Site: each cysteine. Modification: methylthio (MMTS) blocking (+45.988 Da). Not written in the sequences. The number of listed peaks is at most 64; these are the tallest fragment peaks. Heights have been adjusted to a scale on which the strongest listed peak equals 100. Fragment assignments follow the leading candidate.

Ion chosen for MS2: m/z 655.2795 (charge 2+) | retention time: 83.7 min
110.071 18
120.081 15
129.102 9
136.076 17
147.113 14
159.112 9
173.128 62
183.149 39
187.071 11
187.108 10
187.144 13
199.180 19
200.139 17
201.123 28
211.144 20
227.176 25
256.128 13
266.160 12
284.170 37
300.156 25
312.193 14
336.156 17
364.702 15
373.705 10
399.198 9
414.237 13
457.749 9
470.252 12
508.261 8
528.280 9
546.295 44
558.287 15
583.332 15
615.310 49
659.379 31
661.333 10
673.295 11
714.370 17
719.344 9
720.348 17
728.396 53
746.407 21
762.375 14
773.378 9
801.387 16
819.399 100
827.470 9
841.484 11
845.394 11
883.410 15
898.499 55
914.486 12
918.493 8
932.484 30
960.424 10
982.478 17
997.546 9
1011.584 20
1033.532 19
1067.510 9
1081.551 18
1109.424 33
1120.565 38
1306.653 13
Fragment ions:
* 147.113 = y1 +K
* 399.198 = y3 +HD
* 845.394 = y7
* 960.424 = y8 +D
* 1109.424 = y9 +C
* 201.123 = b2 +SL
* 129.102 = y1-H2O
* 173.128 = a2
* 110.071 = H immonium
Proposed sequence: SLCDMMLAHDK - likely, 70% or SLCDMMLADHK - unlikely, 25%
Precursor neutral mass: 1308.544 Da
Probable second peptide in the scan: GEILGLLGPEGAGK, 2+, precursor 655.87. Ions: b2 187.071, b3 300.156, y6 558.287, y7 615.310, y8 728.396, y10 898.499, y11 1011.584

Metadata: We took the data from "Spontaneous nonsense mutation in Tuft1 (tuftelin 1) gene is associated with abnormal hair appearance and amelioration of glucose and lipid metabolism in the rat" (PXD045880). The sample is from Rattus norvegicus. The sample: strain: BXH6 recombinant inbred; material: liver; genotype: wild type. Digestion protease: trypsin. The instrument in this experiment was Orbitrap Exploris 480; ions were fragmented by HCD.